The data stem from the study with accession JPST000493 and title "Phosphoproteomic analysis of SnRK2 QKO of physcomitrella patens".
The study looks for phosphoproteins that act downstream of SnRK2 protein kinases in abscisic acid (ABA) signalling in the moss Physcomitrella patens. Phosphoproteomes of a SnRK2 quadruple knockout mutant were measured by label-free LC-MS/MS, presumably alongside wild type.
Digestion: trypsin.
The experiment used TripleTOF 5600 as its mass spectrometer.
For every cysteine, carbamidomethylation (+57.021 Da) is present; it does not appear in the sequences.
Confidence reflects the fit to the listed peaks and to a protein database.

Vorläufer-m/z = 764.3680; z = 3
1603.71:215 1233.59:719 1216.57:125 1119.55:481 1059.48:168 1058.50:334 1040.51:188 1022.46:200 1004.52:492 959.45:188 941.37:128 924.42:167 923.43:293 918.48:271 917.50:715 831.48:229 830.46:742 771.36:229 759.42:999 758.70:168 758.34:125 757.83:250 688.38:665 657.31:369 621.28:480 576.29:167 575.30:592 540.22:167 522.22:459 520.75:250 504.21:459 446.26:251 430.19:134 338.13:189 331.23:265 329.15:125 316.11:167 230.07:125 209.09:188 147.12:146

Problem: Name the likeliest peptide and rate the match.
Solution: EPETTVNSTVNDSSAAIEDALK (confidence 99%)

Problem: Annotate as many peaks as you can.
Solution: y7 759.42 | y8 830.46 | y12 1233.59 | y9 917.50 | y6 688.38 | y5 575.30 | y10 1004.52 | y11 1119.55 | b6 657.31 | b10 1058.50 | y3 331.23 | y4 446.26 | b7 771.36 | b16 1603.71 | b3-H2O 338.13 | b2-H2O 209.09 | b10-H2O 1040.51 | precursor-NH3(3+) 758.70 | EDA internal 316.11 | b5-H2O 540.22 | y1 147.12 | TVND internal 430.19 | y12-NH3 1216.57 | VND internal 329.15

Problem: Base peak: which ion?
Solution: m/z 759.42 corresponds to y7, i.e. the last 7 residues (AIEDALK), charge 1+.

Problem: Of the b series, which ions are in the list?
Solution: b6, b7, b10 and b16.

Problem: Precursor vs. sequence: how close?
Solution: Theoretical m/z 764.3677; mass error +0.4 ppm.